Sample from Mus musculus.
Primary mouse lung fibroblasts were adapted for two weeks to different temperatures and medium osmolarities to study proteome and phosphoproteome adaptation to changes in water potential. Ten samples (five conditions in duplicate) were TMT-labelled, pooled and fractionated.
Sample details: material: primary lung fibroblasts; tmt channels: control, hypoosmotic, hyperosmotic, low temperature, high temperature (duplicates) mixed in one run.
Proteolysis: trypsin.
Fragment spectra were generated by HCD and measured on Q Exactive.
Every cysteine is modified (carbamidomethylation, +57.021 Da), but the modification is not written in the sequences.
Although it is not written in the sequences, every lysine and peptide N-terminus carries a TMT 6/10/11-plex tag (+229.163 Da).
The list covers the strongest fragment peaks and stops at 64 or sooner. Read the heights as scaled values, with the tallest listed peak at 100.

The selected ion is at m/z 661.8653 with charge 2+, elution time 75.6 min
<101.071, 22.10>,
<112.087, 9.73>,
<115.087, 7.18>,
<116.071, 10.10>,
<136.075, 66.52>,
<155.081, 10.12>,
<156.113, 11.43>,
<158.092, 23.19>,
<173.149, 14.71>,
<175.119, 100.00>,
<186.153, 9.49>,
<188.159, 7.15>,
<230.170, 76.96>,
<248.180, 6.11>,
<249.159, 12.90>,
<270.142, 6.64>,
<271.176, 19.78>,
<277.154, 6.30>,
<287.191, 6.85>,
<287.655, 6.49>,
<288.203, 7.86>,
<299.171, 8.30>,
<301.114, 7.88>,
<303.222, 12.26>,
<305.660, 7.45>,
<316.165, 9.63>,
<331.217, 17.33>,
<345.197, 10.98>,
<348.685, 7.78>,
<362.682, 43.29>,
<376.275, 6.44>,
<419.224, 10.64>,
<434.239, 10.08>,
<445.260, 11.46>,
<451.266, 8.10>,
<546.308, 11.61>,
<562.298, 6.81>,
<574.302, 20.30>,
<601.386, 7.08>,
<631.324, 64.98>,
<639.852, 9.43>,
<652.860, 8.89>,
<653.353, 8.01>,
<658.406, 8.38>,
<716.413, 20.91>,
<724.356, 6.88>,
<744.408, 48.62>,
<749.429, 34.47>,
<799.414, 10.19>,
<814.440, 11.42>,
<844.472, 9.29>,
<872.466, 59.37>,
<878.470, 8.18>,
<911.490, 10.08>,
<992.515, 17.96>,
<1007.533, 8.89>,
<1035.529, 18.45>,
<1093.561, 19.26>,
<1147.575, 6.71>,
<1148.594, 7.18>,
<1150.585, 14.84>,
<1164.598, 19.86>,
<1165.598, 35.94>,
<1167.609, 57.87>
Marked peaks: 175.119 y1; 230.170 cleaved tag; 136.075 immonium Y; 631.324 b3; 872.466 b5; 744.408 b4; 158.092 y1-NH3; 101.071 immonium Q; 716.413 a4; 271.176 y2-NH3; 1035.529 b6; 434.239 y3-NH3; 112.087 immonium R-NH3; 844.472 a5; 1007.533 a6; 652.860 precursor-H2O^2; 451.266 y3; 653.353 precursor-NH3^2; 288.203 y2; 562.298 y4-NH3
Peptide: R[+0.9840]DELQYLR 90%
Mass error: -2.5 ppm
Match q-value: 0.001
Source protein: Sorting nexin-14 (Snx14, Q8BHY8)